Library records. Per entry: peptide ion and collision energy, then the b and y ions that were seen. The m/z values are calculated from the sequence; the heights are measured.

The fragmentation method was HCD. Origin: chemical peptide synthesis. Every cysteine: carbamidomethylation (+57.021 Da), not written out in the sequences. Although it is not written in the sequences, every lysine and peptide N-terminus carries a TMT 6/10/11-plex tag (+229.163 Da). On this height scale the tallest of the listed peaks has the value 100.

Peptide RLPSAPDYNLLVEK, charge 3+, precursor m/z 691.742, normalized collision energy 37
```
(302.697) 1 = y3++,
(342.224) 3 = b4++,
(376.276) 26 = y1,
(377.742) 4 = b5++,
(386.271) 4 = b1,
(426.269) 2 = b6++,
(483.782) 76 = b7++,
(499.355) 2 = b2,
(505.318) 51 = y2,
(565.314) 17 = b8++,
(604.387) 68 = y3,
(622.335) 100 = b9++,
(678.877) 45 = b10++,
(683.440) 2 = b4,
(717.471) 44 = y4,
(735.419) 18 = b11++,
(754.477) 7 = b5,
(784.954) 4 = b12++,
(830.555) 10 = y5,
(849.475) 2 = b13++,
(944.598) 5 = y6,
(966.557) 13 = b7,
(1107.661) 6 = y7,
(1129.620) 4 = b8,
(1222.688) 1 = y8,
(1243.663) 14 = b9,
(1356.747) 4 = b10,
(1469.831) 1 = b11
```

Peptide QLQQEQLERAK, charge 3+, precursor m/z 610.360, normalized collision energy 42
```
(302.211) 24 = y3++,
(358.229) 100 = b1,
(366.732) 6 = y4++,
(376.276) 44 = y1,
(423.274) 5 = y5++,
(447.313) 57 = y2,
(471.313) 64 = b2,
(487.303) 33 = y6++,
(551.825) 5 = y7++,
(599.371) 68 = b3,
(603.414) 9 = y3,
(615.854) 8 = y8++,
(679.883) 17 = y9++,
(691.883) 8 = b9++,
(727.430) 31 = b4,
(732.457) 4 = y4,
(736.425) 50 = y10++,
(845.541) 4 = y5,
(856.473) 27 = b5,
(973.599) 6 = y6,
(984.531) 15 = b6,
(1097.615) 3 = b7,
(1102.642) 7 = y7,
(1226.658) 5 = b8,
(1230.700) 8 = y8,
(1358.759) 3 = y9,
(1471.843) 4 = y10
```

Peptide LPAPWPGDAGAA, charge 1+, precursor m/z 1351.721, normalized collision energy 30
```
(343.254) 53 = b1,
(440.307) 11 = b2,
(511.344) 45 = b3,
(558.252) 100 = y7,
(608.397) 6 = b4,
(744.331) 6 = y8,
(794.476) 54 = b5,
(841.384) 36 = y9,
(1009.474) 54 = y11,
(1063.577) 28 = b8,
(1134.615) 4 = b9,
(1191.636) 5 = b10,
(1262.673) 8 = b11
```